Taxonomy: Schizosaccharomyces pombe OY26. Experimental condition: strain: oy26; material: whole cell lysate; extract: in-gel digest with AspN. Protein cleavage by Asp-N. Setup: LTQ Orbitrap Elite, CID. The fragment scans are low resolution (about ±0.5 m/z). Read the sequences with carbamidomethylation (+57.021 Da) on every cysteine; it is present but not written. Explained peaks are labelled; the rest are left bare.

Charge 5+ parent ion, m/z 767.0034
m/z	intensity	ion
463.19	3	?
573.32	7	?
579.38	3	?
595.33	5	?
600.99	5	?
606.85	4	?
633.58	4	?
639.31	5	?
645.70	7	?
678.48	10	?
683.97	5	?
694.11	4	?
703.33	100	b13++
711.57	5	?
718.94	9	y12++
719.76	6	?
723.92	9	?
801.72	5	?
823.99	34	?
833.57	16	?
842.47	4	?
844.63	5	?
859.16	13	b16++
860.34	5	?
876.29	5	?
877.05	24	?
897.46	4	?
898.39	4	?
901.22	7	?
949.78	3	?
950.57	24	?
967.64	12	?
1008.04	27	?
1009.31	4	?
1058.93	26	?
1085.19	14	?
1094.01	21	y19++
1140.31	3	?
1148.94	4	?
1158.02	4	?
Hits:
1. DTLRRAFTGIGTDIQATDFSEVAYETVLEKVTRK 90%
Mods: none | Elemental formula: C168H272N46O56 | Precursor mass error: -1.2 ppm | Share of listed intensity explained: 31% | Protein: Cofilin (cof1, P78929) | Location: 104-137 | Protein's organism: Schizosaccharomyces pombe | Order taken from the database: D1-D13, I14-Q15, T17-V22, A23-K34